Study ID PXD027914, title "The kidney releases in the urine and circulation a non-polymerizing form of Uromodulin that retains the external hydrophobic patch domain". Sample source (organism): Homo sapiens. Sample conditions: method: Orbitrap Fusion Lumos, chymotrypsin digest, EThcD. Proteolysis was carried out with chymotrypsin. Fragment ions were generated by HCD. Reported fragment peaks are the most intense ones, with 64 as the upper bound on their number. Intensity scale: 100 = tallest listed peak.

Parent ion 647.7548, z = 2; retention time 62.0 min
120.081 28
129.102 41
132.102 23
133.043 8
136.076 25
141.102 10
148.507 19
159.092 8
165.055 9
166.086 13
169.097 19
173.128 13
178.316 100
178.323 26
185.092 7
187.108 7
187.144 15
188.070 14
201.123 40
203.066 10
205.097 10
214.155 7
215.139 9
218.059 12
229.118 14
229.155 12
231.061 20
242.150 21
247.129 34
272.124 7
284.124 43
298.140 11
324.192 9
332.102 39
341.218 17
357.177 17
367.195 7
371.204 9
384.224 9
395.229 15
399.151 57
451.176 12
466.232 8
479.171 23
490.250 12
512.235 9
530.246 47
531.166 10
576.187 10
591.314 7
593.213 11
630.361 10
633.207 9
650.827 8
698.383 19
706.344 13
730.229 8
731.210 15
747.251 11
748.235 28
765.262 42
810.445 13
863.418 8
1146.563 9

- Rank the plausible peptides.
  {"C(+57.02)GNFNGDPADDL": "very high, 99%"}

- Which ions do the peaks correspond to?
  399.15 (int. DPAD), 530.25 (y5), 284.12 (int. DPA), 765.26 (b7), 332.10 (b3), 247.13 (y2), 120.08 (imm. F), 748.24 (b7-NH3), 479.17 (b4), 132.10 (y1), 229.12 (y2-H2O), 451.18 (a4), 218.06 (b2), 593.21 (b5), 747.25 (b7-H2O), 576.19 (b5-NH3), 633.21 (b6-NH3), 512.24 (y5-H2O), 133.04 (a1)

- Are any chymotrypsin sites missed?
  1 missed, following F4.

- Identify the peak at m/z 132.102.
  That peak, m/z 132.102, is y1: the last residue (L), charge 1+.

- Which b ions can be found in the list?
  b2, b3, b4, b5 and b7.